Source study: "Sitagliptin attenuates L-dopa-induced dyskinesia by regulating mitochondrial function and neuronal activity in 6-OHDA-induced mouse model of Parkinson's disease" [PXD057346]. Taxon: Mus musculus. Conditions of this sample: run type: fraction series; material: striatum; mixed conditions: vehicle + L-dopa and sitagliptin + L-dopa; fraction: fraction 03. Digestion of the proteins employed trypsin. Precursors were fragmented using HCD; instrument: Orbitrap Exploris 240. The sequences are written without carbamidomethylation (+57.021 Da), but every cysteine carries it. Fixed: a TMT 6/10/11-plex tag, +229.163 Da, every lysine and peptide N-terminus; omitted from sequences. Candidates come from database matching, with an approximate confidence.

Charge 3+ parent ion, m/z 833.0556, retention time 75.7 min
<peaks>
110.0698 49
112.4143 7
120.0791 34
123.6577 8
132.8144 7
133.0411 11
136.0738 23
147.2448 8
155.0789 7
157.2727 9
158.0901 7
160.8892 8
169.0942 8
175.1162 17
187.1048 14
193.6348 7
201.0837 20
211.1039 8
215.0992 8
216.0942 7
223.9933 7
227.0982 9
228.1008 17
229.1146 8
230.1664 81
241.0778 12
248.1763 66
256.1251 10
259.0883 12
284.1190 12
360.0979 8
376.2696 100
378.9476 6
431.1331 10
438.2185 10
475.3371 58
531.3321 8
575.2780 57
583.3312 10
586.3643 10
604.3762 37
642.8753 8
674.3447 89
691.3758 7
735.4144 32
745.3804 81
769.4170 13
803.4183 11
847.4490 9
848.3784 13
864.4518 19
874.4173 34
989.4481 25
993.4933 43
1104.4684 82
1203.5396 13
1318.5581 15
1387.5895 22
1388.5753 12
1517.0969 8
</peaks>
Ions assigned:
y1 +K: 376.27
y2 +V: 475.34
y3 +E: 604.38
y4 +M: 735.41
y5 +E: 864.45
y6 +E: 993.49
b3 +ETD: 575.28
b4 +V: 674.34
b5 +A: 745.38
b6 +E: 874.42
b7 +D: 989.45
b8 +D: 1104.47
b9 +V: 1203.54
b10 +D: 1318.56
y3-H2O: 586.36
b11-H2O: 1387.59
internal-SV-H2O: 169.09
internal-SV: 187.10
internal-AE: 201.08
internal-VE-H2O: 211.10
internal-DV: 215.10
internal-VE: 229.11
internal-EE-H2O: 241.08
internal-EE: 259.09
internal-EDD: 360.10
internal-AEDD: 431.13
cleaved tag: 230.17
Match: ETDVAEDDVDSVEEMEVK
Est. probability: 99%
Mods: only the fixed ones; Molecular formula: C98[13C]8H171N21[15N]2O43S; Theoretical neutral mass: 2496.1831 Da; Explained intensity: 67%; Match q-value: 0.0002; Observed mass: 2496.145 Da; Residues whose order the peaks leave open: E1-D3, S11-V12